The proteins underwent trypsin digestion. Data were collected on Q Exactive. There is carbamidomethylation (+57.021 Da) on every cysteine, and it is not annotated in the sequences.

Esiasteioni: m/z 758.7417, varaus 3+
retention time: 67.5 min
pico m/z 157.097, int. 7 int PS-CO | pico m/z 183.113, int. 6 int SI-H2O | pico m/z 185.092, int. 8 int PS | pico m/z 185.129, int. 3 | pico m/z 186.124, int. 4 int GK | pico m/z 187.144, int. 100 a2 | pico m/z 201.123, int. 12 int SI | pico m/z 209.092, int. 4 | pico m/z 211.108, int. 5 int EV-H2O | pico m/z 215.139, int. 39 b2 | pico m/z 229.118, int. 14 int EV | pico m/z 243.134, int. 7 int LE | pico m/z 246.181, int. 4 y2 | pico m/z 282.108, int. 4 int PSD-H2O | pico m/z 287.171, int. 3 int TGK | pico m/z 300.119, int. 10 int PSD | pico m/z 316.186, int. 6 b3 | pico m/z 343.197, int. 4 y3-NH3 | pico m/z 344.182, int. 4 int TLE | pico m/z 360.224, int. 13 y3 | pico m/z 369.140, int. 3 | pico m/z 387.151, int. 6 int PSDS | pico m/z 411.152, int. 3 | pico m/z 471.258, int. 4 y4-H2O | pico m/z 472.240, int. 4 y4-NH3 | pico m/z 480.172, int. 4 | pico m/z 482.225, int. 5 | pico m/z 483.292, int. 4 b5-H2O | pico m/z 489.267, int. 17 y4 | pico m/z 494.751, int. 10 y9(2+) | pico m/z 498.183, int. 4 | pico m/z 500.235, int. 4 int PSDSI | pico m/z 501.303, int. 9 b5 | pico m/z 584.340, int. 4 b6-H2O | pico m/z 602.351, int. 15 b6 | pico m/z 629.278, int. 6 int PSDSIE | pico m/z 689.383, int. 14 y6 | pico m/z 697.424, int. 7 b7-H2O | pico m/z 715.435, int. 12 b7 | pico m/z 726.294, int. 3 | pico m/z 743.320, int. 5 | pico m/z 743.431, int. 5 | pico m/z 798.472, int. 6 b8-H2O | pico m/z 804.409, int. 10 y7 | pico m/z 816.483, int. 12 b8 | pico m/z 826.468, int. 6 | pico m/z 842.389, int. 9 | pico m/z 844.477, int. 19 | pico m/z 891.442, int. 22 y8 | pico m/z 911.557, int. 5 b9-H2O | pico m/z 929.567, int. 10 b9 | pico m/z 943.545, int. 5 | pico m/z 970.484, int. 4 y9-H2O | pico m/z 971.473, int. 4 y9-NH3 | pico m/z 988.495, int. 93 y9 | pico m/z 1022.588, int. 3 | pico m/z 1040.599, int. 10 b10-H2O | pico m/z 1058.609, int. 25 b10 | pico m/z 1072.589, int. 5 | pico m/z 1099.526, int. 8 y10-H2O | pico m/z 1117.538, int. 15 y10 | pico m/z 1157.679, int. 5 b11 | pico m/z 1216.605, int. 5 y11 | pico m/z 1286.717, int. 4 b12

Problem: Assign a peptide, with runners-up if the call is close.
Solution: TLTGKTITLEVEPSDSIENVK
Conf.: 0.99

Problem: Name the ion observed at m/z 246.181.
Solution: It is y2 at m/z 246.181: the last 2 residues (VK), charge 1+.